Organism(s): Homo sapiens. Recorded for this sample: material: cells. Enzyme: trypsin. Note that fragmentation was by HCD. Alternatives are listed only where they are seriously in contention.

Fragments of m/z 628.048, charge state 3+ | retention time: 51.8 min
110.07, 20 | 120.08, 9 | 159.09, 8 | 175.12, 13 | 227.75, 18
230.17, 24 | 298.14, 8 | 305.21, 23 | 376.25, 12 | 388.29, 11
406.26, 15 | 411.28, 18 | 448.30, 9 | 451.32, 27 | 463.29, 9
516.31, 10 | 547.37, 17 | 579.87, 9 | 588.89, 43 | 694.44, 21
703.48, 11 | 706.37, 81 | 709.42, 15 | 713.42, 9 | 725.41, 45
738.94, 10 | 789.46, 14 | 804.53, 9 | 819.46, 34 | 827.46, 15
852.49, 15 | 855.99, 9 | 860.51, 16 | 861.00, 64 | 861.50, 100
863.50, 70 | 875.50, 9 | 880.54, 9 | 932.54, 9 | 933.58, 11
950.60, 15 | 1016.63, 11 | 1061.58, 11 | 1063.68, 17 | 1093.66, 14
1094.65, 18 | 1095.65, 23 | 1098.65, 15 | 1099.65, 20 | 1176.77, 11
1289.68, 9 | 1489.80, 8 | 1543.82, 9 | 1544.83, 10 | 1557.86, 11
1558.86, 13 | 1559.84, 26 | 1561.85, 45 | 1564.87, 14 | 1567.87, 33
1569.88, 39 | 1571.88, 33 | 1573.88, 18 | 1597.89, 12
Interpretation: [TMTpro]-TNADIIETLRK[TMTpro]
Confidence: secure, 99%
Formula: C70[13C]14H146N18[15N]4O25 | Share of listed intensity explained: 26% | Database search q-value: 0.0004 | Source protein: Myocyte-specific enhancer factor 2D (MEF2D, Q14814) | Observed mass: 1881.122 Da
Assigned peaks: 451.32 -> y1, 411.28 -> y4^2, 950.60 -> y5, 1063.68 -> y6, 1176.77 -> y7, 588.89 -> y7^2, 738.94 -> y10^2, 406.26 -> b1, 706.37 -> b4, 819.46 -> b5, 932.54 -> b6, 1061.58 -> b7, 703.48 -> y3-NH3, 804.53 -> y4-NH3, 933.58 -> y5-NH3, 305.21 -> intact tag